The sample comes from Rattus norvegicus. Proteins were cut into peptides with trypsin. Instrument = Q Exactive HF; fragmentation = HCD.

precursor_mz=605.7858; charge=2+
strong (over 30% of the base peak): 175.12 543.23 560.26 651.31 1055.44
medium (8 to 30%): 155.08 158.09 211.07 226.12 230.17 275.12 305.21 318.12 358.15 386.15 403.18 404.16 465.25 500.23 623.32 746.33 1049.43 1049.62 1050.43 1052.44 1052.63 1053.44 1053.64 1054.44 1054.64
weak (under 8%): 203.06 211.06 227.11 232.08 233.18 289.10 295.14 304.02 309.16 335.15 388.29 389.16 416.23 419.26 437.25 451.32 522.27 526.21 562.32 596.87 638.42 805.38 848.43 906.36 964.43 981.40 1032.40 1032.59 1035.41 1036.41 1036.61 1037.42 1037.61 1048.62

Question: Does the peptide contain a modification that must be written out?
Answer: Yes. What should be reported: a TMTpro tag on the N-terminus, carbamidomethylation on C1 and carbamidomethylation on C7.

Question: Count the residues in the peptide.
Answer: Residues: 8.

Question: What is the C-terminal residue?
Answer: Arginine, written R.

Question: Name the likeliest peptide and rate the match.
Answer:
#1 [TMTpro]-C[Carbamidomethyl]GEPGAC[Carbamidomethyl]R 99%

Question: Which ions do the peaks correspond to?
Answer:
m/z 158.09: y1-NH3
m/z 175.12: y1
m/z 226.12: int(PGA)
m/z 289.10: int(GAC[Carbamidomethyl])
m/z 305.21: cleaved tag
m/z 318.12: y2-NH3
m/z 335.15: y2
m/z 386.15: int(PGAC[Carbamidomethyl])
m/z 389.16: y3-NH3
m/z 437.25: a1
m/z 465.25: b1
m/z 522.27: b2
m/z 543.23: y5-NH3
m/z 560.26: y5
m/z 623.32: a3
m/z 651.31: b3
m/z 746.33: y7
m/z 805.38: b5

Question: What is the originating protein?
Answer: Solute carrier organic anion transporter family member 1A4 (Slco1a4, O35913), residues 582 to 589; number of other genes with the same peptide: 3.

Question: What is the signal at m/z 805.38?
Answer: The ion b5 accounts for m/z 805.38: the first 5 residues (CGEPG), charge 1+.